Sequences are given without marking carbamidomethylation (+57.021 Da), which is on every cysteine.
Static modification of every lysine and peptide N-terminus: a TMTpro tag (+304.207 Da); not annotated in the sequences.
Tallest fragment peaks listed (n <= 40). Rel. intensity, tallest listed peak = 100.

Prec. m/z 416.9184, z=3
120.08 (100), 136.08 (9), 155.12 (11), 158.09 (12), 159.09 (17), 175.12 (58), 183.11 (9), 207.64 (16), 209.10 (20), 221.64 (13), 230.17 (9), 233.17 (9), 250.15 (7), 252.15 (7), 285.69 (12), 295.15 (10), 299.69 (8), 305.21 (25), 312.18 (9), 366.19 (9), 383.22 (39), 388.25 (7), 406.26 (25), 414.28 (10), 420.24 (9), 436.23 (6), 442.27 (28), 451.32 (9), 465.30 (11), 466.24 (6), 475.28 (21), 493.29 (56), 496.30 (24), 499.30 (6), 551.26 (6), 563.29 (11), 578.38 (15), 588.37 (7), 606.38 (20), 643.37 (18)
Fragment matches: 175.12 is y1 +R, 312.18 is y2 +H, 383.22 is y3 +A, 496.30 is y4 +I, 643.37 is y5 +F, 406.26 is b1 +T, 493.29 is b2 +S, 606.38 is b3 +I, 158.09 is y1-NH3, 295.15 is y2-NH3, 366.19 is y3-NH3, 475.28 is b2-H2O, 588.37 is b3-H2O, 465.30 is a2, 578.38 is a3, 209.10 is internal AH, 120.08 is immonium F, 305.21 is cleaved tag
Peptide: TSIFIAHR
Confidence: 0.99
Elemental formula: C51[13C]7H94N14[15N]2O14
Theoretical neutral mass: 1247.7311 Da
Precursor mass error: +1.8 ppm
Intensity explained: 68%
Bond coverage: 7 of 7
Organism: Rattus norvegicus

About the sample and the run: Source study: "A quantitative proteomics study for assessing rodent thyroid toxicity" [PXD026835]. The sample derives from Rattus norvegicus. Conditions of this sample: strain: Wistar (RjHan:WI), male; material: liver; fraction: 1. Protease: trypsin. Instrument: Q Exactive HF, HCD.